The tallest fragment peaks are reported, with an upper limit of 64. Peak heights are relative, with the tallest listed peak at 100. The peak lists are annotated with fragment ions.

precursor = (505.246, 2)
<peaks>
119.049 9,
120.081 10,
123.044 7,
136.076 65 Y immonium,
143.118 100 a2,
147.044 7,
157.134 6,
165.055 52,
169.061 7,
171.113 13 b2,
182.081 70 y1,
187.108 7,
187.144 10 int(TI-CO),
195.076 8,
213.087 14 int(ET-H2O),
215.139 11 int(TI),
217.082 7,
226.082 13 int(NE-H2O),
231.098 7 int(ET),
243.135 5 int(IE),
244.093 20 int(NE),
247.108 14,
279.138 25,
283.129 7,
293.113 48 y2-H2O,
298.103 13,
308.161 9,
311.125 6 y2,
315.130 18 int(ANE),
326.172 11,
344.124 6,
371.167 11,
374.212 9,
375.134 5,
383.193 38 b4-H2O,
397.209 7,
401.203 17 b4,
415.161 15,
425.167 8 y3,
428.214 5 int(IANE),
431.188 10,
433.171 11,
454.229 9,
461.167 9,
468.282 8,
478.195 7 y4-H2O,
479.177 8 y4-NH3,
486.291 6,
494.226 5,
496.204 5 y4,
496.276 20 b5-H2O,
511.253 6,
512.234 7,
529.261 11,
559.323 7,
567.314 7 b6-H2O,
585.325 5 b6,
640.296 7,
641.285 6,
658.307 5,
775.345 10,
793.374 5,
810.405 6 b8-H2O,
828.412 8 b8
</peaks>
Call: GIETIANEY
Est. probability: 0.99
Could also be: none close
Elemental formula: C44H68N10O17
Calculated mass: 1008.4764 Da
Matched intensity: 59%
Bond coverage: 6 of 8
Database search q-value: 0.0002
Measured neutral mass: 1008.477 Da

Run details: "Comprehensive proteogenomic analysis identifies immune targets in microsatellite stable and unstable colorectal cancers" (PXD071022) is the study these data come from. The sample is from Homo sapiens. Enzyme field: none; sample not digested. Instrument | Orbitrap Ascend.